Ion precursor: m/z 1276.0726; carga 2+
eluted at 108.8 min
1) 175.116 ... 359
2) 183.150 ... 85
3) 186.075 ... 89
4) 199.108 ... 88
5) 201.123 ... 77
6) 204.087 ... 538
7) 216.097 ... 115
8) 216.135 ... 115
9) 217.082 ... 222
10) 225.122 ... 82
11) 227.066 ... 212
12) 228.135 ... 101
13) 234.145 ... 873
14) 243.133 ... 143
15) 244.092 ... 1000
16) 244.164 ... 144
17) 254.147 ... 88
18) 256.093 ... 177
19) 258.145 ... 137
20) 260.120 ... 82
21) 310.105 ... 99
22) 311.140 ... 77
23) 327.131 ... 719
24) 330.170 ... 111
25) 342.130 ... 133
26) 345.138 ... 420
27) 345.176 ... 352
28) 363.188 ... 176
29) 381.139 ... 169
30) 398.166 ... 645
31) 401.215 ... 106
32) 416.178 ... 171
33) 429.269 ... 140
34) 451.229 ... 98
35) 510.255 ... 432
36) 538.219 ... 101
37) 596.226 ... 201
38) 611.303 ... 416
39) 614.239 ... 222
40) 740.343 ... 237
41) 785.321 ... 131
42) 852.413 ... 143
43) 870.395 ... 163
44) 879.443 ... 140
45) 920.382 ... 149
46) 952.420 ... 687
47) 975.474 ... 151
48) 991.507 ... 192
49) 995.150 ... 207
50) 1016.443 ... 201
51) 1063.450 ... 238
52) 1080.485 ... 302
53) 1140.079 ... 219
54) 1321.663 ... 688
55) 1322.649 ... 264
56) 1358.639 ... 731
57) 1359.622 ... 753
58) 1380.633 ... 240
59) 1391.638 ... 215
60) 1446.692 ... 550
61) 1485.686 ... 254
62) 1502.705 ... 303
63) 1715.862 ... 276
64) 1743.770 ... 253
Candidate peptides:
1) DQTASELEEYKIQM[Oxidation]EETFESK	90%
Mods: oxidation on M14
Molecular formula: C108H167N25O44S
Calculated monoisotopic mass: 2550.1319 Da
Mass error: -0.5 ppm
Bond coverage: 8 of 20
Protein match: LTD domain-containing protein (A0A5K4FFR4)
Protein positions: 269-289
Neutral mass: 2550.131 Da
Peak labels:
216.10,a2
216.14,y2-H2O
227.07,b2-NH3
234.15,y2
244.09,b2
327.13,b3-H2O
345.14,b3
345.18,y3-H2O
363.19,y3
398.17,b4-H2O
416.18,b4
510.26,y4
611.30,y5
614.24,b6-H2O
740.34,y6
952.42,y8-CH4SO
1080.49,y9-CH4SO
1321.66,y11-CH4SO

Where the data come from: Species of origin: Schistosoma mansoni. The sample: material: male posterior third (back end); time: adult, 45 days after mouse infection; sex: male. Digest: trypsin.